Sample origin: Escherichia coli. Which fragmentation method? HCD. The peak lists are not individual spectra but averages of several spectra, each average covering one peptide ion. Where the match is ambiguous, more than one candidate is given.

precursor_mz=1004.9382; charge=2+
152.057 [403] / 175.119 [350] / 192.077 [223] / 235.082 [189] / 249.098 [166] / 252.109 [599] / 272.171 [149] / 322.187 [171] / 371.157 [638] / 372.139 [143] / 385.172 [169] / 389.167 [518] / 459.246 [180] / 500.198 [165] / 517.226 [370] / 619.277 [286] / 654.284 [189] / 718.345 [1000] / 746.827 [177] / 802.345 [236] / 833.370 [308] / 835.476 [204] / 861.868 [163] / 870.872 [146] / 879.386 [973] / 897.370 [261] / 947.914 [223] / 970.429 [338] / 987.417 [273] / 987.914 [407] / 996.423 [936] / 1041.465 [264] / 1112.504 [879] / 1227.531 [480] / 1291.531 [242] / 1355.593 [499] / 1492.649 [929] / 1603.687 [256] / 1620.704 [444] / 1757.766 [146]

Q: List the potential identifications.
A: NHHQHQDAAHDVC[Carbamidomethyl]HFR (99%)

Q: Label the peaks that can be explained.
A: 718.345 -> y5; 879.386 -> y14(2+); 996.423 -> prec-NH3(2+); 1492.649 -> y12; 1112.504 -> y9; 371.157 -> b3-H2O; 252.109 -> b2; 389.167 -> b3; 1355.593 -> y11; 1227.531 -> y10; 1620.704 -> y13; 517.226 -> b4; 175.119 -> y1; 970.429 -> y7; 833.370 -> y6; 619.277 -> y4; 1041.465 -> y8; 897.370 -> b7; 1603.687 -> y13-NH3; 1291.531 -> b11; 802.345 -> y13-NH3(2+); 947.914 -> y15(2+); 235.082 -> b2-NH3; 654.284 -> b5; 459.246 -> y3; 746.827 -> y12(2+); 322.187 -> y2; 500.198 -> b4-NH3; 870.872 -> y14-NH3(2+); 1757.766 -> y14; 372.139 -> b3-NH3

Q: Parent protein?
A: Uncharacterized protein YedJ (yedJ, P46144), residues 16 to 31.